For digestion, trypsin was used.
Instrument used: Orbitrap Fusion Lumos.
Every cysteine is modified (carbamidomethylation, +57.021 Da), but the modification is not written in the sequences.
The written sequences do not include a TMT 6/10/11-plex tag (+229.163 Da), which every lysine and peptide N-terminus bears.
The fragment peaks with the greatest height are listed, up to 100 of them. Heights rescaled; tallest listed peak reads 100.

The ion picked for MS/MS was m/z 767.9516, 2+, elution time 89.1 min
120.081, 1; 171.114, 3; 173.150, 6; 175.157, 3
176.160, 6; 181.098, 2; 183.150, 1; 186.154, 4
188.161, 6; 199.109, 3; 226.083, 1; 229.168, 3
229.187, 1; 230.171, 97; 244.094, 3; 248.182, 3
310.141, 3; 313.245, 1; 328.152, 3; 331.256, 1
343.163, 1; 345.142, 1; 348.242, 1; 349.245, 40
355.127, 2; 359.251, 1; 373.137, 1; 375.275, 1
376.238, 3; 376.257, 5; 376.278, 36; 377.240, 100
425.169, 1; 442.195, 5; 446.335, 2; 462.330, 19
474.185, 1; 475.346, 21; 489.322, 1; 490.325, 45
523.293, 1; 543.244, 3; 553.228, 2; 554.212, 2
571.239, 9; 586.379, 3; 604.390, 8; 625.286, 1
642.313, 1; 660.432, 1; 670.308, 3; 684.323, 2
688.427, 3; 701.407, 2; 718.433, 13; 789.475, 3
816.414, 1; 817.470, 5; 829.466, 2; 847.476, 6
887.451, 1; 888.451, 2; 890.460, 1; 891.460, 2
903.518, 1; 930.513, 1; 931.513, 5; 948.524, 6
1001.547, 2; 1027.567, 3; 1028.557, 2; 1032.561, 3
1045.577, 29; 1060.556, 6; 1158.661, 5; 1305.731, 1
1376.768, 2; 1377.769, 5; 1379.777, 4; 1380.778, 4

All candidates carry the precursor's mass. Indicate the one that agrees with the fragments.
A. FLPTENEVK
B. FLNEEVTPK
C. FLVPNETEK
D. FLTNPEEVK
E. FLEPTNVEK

(A)

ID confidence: 99%
Assigned peaks: 120.081 is imm F | 171.114 is int. PT-CO | 181.098 is int. PT-H2O | 199.109 is int. PT | 226.083 is int. EN-H2O | 230.171 is tag ion | 244.094 is int. EN | 310.141 is int. PTE-H2O | 328.152 is int. PTE | 343.163 is int. NEV | 345.142 is int. TEN | 349.245 is a1 | 355.127 is int. ENE-H2O | 359.251 is y1-NH3 | 373.137 is int. ENE | 376.278 is y1 | 377.240 is b1 | 442.195 is int. PTEN | 462.330 is a2 | 474.185 is int. TENE | 475.346 is y2 | 490.325 is b2 | 523.293 is y7++ | 571.239 is int. PTENE | 586.379 is y3-H2O | 604.390 is y3 | 660.432 is a4 | 670.308 is int. PTENEV | 688.427 is b4 | 701.407 is y4-NH3 | 718.433 is y4 | 789.475 is a5 | 817.470 is b5 | 829.466 is y5-H2O | 847.476 is y5 | 903.518 is a6 | 930.513 is y6-H2O | 931.513 is b6 | 948.524 is y6 | 1027.567 is y7-H2O | 1028.557 is y7-NH3 | 1032.561 is a7 | 1045.577 is y7 | 1060.556 is b7 | 1158.661 is y8